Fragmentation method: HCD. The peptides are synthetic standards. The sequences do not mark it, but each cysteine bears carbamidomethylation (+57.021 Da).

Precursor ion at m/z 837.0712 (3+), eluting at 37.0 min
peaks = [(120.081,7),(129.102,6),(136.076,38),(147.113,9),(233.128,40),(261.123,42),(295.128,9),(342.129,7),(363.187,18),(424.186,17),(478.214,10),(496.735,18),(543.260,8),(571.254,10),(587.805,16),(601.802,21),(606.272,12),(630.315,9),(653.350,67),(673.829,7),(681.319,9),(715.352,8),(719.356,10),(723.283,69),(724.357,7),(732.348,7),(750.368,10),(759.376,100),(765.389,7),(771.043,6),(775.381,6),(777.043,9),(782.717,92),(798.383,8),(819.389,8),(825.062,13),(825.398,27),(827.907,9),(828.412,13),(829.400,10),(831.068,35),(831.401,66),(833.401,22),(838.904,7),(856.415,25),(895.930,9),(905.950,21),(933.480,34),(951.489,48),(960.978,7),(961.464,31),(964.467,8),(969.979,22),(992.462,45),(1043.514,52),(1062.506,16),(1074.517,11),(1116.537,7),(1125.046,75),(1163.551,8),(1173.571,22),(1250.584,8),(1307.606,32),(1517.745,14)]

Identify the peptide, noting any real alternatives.
YPYFQVGHPLGSTTQNLQDSEK
Estimated probability: 99%
Other candidates: none close

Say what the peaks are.
y14²⁺	759.376
y21³⁺	782.717
y20²⁺	1125.046
p-NH3³⁺	831.401
y19²⁺	1043.514
b8	992.462
b2	261.123
a2	233.128
imm Y	136.076
p-H2O³⁺	831.068
y12	1307.606
y8	961.464
y16²⁺	856.415
y18²⁺	969.979
y21²⁺	1173.571
y7	833.401
y17²⁺	905.950
b10²⁺	601.802
y3	363.187
b8²⁺	496.735
b3	424.186
y9	1062.506
y14	1517.745
y15²⁺ isotope	828.412
y5	606.272
y14-H2O²⁺	750.368
y6	719.356
y4	478.214
b4	571.254
b11²⁺	630.315
y15²⁺	827.907
b16²⁺	895.930
y1	147.113
y5-NH3²⁺	295.128
y11	1250.584
b6	798.383
y10	1163.551
a8	964.467
y15-NH3²⁺	819.389
a4	543.260
b13-H2O²⁺	715.352
b13²⁺	724.357
b15²⁺	838.904
b12²⁺	673.829
y20-NH3²⁺	1116.537
y18-H2O²⁺	960.978
imm F	120.081
y1-H2O	129.102